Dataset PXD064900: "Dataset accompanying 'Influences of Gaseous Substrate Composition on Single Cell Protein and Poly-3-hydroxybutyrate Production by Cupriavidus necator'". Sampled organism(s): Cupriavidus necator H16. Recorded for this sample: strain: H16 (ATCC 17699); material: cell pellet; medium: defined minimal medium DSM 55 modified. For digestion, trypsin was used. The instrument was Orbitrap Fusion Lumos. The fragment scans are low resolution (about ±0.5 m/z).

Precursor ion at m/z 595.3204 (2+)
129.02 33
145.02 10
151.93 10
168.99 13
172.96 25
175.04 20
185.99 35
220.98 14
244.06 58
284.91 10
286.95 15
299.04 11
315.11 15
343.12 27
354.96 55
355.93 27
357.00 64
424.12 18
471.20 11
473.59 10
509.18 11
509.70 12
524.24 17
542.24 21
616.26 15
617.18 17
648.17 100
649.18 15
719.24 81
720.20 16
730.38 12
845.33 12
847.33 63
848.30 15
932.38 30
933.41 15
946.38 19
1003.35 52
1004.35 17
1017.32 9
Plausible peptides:
#1 TAAVKAPGFGDR	very high
Modified residues: none; Elemental formula: C52H84N16O16; Precursor mass error: +0.9 ppm; Explained intensity: 55%; Bond coverage: 6 of 11; Taxon: Cupriavidus necator; Precursor neutral mass: 1188.626 Da; Residues whose order the peaks leave open: T1-A2, P7-D11
Peak annotations:
- 648.17: y6
- 719.24: y7
- 847.33: y8
- 244.06: b3
- 343.12: b4
- 172.96: b2
- 542.24: b6
- 175.04: y1
- 946.38: y9
- 424.12: y8++
- 524.24: b6-H2O
- 720.20: y7 13C
- 315.11: a4
- 848.30: y8 13C
- 649.18: y6 13C
- 509.70: y10++
- 471.20: b5
- 145.02: a2
- 473.59: y9++
- 1017.32: y10